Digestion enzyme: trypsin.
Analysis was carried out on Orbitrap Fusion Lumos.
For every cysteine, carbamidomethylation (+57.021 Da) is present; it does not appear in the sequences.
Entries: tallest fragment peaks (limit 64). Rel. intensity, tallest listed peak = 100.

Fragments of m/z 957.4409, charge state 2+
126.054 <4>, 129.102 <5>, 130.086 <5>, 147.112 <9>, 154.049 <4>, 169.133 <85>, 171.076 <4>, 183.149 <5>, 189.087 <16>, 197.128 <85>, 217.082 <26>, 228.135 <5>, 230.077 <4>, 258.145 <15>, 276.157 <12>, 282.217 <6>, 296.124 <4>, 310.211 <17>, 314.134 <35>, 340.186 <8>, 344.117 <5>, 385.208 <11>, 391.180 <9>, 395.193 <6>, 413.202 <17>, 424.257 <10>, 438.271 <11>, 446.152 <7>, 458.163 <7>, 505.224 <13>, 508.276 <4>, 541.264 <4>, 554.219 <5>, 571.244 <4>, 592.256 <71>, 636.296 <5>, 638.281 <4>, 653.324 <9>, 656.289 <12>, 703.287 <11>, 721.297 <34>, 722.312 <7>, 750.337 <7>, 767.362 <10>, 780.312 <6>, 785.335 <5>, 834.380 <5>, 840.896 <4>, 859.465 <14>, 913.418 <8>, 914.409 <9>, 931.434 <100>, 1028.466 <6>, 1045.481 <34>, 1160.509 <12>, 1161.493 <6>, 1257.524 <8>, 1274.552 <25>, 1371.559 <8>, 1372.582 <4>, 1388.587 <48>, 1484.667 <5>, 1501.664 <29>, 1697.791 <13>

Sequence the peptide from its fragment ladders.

Precursor neutral mass is 1912.867 Da (m/z 957.4409, charge state 2+).

y ladder from the C-terminus, baseline water + proton = 19.018:
y1 147.112: +128.094 = K
y2 276.157: +129.045 = E
y3 391.180: +115.023 = D
y4 505.224: +114.044 = N
y5 592.256: +87.032 = S
y6 721.297: +129.041 = E
y7 834.380: +113.083 = L/I
y8 931.434: +97.054 = P
y9 1045.481: +114.047 = N
y10 1160.509: +115.028 = D
y11 1274.552: +114.043 = N
y12 1388.587: +114.035 = N
y13 1501.664: +113.077 = L/I
y15 1697.791: +196.127 = a gap (could be P + V, in either order)
MH+ minus the last y ion: 216.08 = a gap (could be D + T, or E + S, in either order)

Here is the b series, read from the N-terminus and starting from a proton (1.007):
b2 217.082: +216.075 = a gap (could be D + T, or E + S, in either order)
b3 314.134: +97.052 = P
b4 413.202: +99.068 = V

Putting the steps together: <216.075>PVLNNDNPLESNDEK. This is not a full sequence. L stands for leucine or isoleucine, which have the same mass.

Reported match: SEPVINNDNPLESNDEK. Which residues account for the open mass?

- SE: calculated 216.075, observed 216.075
Its calculated mass is 1912.865 Da, and the precursor gives 1912.867.

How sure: confident
Ion assignments:
* 129.102 = y(1)-H2O
* 130.086 = y(1)-NH3
* 147.112 = y(1)
* 169.133 = int(PV-CO)
* 189.087 = a(2)
* 197.128 = int(PV)
* 217.082 = b(2)
* 228.135 = int(IN)
* 230.077 = int(ND)
* 258.145 = y(2)-H2O
* 276.157 = y(2)
* 296.124 = b(3)-H2O
* 310.211 = int(PVI)
* 314.134 = b(3)
* 340.186 = int(PLE)
* 344.117 = int(NND)
* 385.208 = a(4)
* 391.180 = y(3)
* 395.193 = b(4)-H2O
* 413.202 = b(4)
* 424.257 = int(PVIN)
* 446.152 = int(ESND)
* 458.163 = int(NNDN)
* 505.224 = y(4)
* 508.276 = b(5)-H2O
* 541.264 = int(PLESN)
* 592.256 = y(5)
* 653.324 = int(PVINND)
* 656.289 = int(PLESND)
* 703.287 = y(6)-H2O
* 721.297 = y(6)
* 834.380 = y(7)
* 913.418 = y(8)-H2O
* 914.409 = y(8)-NH3
* 931.434 = y(8)
* 1045.481 = y(9)
* 1160.509 = y(10)
* 1257.524 = y(11)-NH3
* 1274.552 = y(11)
* 1371.559 = y(12)-NH3
* 1388.587 = y(12)
* 1501.664 = y(13)
* 1697.791 = y(15)